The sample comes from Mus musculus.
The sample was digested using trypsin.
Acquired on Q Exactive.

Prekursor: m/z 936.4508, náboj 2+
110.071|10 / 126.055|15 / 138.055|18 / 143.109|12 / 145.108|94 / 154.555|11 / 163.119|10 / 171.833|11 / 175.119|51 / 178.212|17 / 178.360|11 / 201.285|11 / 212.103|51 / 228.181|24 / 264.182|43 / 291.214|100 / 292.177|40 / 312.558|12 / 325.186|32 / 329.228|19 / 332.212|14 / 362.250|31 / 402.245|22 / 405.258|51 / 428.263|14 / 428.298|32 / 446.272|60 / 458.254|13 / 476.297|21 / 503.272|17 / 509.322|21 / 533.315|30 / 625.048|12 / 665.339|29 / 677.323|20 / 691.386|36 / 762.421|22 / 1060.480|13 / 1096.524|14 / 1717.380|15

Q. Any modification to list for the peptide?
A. Yes, record an iTRAQ 4-plex tag on the N-terminus, carbamidomethylation on C5, carbamidomethylation on C8 and an iTRAQ 4-plex tag on K15.

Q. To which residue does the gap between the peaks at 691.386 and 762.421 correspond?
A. It works out to 71.035, which fits alanine (A) (residue mass 71.037).

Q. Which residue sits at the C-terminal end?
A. Lysine, i.e. K.

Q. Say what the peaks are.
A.
145.108 cleaved tag
264.182 a1
291.214 y1
292.177 b1
325.186 PNL internal
405.258 y2
476.297 y3
503.272 b3
533.315 y4
691.386 y6
762.421 y7
1096.524 y10

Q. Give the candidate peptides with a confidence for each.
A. (+144.10)-FPNLC(+57.02)SSC(+57.02)AGTGANK(+144.10)
Reliability: very strong, 99%

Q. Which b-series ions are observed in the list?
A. b1 and b3.